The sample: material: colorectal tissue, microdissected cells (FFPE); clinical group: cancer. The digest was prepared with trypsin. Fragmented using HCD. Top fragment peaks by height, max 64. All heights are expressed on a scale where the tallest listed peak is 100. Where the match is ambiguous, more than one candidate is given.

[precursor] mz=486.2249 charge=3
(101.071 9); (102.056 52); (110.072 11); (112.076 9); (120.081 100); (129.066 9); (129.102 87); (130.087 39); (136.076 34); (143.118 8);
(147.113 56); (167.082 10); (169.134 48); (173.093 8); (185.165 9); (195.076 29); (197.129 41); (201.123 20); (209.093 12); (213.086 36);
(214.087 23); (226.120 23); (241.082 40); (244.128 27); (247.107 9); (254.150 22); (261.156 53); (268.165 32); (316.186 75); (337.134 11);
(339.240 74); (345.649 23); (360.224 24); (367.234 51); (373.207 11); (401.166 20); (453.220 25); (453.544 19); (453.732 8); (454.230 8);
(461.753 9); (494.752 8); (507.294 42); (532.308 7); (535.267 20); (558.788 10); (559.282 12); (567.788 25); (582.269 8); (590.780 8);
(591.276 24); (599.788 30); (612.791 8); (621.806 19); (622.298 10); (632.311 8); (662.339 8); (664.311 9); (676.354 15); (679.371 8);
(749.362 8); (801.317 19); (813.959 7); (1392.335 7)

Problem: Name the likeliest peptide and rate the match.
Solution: EEEM(ox)RQMFVNK
Match confidence: 98%
Alternatives: none found

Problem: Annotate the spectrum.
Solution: 101.07 immonium Q | 102.06 a1 | 120.08 immonium F | 129.10 y1-H2O | 130.09 y1-NH3 | 147.11 y1 | 241.08 b2-H2O | 244.13 y2-NH3 | 254.15 y4^2 | 261.16 y2 | 337.13 b5-H2O^2 | 360.22 y3 | 401.17 b6-H2O^2 | 461.75 y7^2 | 507.29 y4 | 535.27 y8^2 | 567.79 y9-CH4SO^2 | 590.78 y9-H2O^2 | 591.28 y9-NH3^2 | 599.79 y9^2 | 632.31 y10-CH4SO^2 | 664.31 y10^2 | 749.36 y6-NH3 | 801.32 b6-H2O

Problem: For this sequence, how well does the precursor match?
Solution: theoretical_mz=486.2235; error=+2.9 ppm.